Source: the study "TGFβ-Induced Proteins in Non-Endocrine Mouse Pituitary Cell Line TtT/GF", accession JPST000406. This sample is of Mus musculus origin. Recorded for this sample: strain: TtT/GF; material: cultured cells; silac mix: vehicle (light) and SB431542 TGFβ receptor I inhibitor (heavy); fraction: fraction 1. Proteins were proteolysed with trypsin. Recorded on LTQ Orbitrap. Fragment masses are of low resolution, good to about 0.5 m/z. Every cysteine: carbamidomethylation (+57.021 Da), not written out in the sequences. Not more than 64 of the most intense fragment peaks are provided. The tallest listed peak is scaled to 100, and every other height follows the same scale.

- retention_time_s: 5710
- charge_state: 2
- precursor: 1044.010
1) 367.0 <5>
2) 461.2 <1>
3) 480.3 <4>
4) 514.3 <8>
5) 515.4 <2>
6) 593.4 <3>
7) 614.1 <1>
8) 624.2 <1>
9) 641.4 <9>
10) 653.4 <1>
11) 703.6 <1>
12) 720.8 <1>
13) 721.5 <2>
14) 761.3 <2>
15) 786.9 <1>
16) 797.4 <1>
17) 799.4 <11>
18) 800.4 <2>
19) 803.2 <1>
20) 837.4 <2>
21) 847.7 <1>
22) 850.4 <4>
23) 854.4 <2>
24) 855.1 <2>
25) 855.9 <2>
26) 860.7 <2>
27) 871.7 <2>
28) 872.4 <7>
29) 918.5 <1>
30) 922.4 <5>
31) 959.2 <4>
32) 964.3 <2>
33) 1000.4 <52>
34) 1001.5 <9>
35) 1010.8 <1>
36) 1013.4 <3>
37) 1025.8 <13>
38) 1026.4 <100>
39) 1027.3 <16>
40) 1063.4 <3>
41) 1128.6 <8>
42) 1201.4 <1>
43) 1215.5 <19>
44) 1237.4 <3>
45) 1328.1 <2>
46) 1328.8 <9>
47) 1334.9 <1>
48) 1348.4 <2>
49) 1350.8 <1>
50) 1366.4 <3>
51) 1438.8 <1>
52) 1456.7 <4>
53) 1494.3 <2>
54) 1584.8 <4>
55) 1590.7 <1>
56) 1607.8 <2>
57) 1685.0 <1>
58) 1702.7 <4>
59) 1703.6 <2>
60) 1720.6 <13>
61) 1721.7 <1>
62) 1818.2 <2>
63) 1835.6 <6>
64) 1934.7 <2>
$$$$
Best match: DQMQQQLSDYEQLLDVK[+6.0201] (prob. 99%)
Modified residues: a heavy SILAC label on K17 | Molecular formula: C82[13C]6H141N23O33S | Calculated monoisotopic mass: 2085.9984 Da | Intensity explained: 31% | Cleavages seen: 13 of 16 | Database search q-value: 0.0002 | Organism: Mus musculus | Measured neutral mass: 2086.005 Da
Fragment assignments:
| m/z | ion |
|---|---|
| 1215.5 | y10 |
| 1720.6 | b14 |
| 1328.8 | y11 |
| 1128.6 | y9 |
| 872.4 | b7 |
| 1835.6 | b15 |
| 367.0 | y3 |
| 922.4 | y15(2+) |
| 1456.7 | y12 |
| 850.4 | y7 |
| 480.3 | y4 |
| 959.2 | b8 |
| 1584.8 | y13 |
| 1702.7 | b14-H2O |
| 1366.4 | b11 |
| 1013.4 | y8 |
| 593.4 | y5 |
| 1237.4 | b10 |
| 1494.3 | b12 |
| 855.1 | b7-NH3 |
| 1607.8 | b13 |
| 1348.4 | b11-H2O |
| 721.5 | y6 |
| 1721.7 | b14 13C |